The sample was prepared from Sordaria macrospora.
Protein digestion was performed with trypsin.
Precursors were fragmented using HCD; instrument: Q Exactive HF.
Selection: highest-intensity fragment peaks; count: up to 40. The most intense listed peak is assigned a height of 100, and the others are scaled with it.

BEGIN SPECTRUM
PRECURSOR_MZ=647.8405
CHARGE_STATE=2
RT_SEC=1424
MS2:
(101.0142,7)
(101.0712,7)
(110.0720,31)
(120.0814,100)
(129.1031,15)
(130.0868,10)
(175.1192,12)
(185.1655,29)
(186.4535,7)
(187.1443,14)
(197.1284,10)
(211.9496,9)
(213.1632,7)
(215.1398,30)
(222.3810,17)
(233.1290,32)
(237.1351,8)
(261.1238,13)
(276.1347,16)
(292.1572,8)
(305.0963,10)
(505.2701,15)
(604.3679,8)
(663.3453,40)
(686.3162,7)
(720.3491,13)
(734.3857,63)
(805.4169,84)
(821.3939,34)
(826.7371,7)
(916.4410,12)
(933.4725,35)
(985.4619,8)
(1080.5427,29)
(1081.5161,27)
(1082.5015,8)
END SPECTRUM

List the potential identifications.
ITFQAASATGATR [0.99]

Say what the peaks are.
  175.1192 y1 +R
  505.2701 y5
  663.3453 y7 +SA
  734.3857 y8 +A
  805.4169 y9 +A
  933.4725 y10 +Q
  1080.5427 y11 +F
  215.1398 b2 +IT
  916.4410 y10-NH3
  197.1284 b2-H2O
  187.1443 a2
  276.1347 int FQ
  101.0712 Imm-Q
  120.0814 Imm-F